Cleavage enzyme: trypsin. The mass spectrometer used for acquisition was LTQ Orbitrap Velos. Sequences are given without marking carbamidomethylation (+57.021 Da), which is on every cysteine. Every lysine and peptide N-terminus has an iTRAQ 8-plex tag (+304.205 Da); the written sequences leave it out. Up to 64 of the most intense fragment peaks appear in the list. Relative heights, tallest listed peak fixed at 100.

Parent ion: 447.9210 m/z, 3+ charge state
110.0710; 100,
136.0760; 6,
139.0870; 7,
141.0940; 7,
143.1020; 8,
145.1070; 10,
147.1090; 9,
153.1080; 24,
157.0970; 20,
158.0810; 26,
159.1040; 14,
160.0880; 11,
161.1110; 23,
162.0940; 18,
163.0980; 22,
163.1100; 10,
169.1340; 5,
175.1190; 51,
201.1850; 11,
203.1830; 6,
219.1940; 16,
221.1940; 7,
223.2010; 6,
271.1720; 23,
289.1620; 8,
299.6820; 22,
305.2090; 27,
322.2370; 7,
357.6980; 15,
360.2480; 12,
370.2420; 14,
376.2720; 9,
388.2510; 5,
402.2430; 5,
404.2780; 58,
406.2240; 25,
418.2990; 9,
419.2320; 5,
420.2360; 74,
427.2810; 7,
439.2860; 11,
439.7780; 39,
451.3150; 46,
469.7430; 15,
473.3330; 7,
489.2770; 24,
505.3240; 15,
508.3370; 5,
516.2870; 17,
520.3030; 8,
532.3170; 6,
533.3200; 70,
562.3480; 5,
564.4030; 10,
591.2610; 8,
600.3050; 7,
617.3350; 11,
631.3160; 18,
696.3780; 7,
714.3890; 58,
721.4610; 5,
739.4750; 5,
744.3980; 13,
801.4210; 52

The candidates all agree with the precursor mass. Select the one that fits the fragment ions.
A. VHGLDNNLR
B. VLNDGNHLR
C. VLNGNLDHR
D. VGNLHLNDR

Selected: A, VHGLDNNLR. Matching b and y ions: 10 for A, 3 for B, 3 for C and 3 for D.

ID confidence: 99%
Fragment annotation: 110.07 is imm. H, 175.12 is y1, 271.17 is b2(2+), 299.68 is b3(2+), 305.21 is whole tag, 402.24 is y3, 404.28 is b1, 469.74 is y8(2+), 516.29 is y4, 631.32 is y5, 744.40 is y6, 801.42 is y7